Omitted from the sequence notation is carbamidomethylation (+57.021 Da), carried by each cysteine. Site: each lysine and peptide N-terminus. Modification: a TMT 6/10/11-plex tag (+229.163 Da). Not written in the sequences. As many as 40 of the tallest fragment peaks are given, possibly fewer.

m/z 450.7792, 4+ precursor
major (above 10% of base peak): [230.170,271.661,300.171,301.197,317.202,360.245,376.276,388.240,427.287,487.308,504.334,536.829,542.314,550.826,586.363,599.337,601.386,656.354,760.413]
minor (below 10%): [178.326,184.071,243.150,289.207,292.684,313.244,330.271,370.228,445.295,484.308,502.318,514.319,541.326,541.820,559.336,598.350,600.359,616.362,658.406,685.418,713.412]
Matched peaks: [(230.170, "tag ion"), (289.207, "a1"), (292.684, "y3-17(2+)"), (301.197, "y3(2+)"), (317.202, "b1"), (360.245, "a2"), (370.228, "b2-18"), (376.276, "y1"), (388.240, "b2"), (427.287, "internal-SK-18"), (445.295, "internal-SK"), (484.308, "internal-GSK-18"), (487.308, "y2-17"), (502.318, "internal-GSK"), (504.334, "y2"), (514.319, "a4"), (541.820, "b8-18(2+)"), (542.314, "b4"), (550.826, "b8(2+)"), (559.336, "internal-GGSK"), (599.337, "b5"), (600.359, "b9(2+)"), (601.386, "y3"), (656.354, "b6"), (658.406, "y9(2+)"), (713.412, "internal-PGGGSK")]
Suggested sequence: SAPGGGSKVPQK (very high)
Elemental formula: C71[13C]12H141N18[15N]3O22
Precursor mass error: +0.2 ppm
Matched intensity: 81%
Bonds covered: 10 of 11
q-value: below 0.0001
Protein's organism: Homo sapiens
Neutral mass: 1799.088 Da
Order not shown by the fragments: S7-K8

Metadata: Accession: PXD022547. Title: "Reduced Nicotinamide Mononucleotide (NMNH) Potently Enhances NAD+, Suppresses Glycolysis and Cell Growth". Species: Homo sapiens. Sample details: material: cultured cells. Protease for the digest: trypsin. Acquisition details: instrument Orbitrap Fusion Lumos, fragmentation HCD.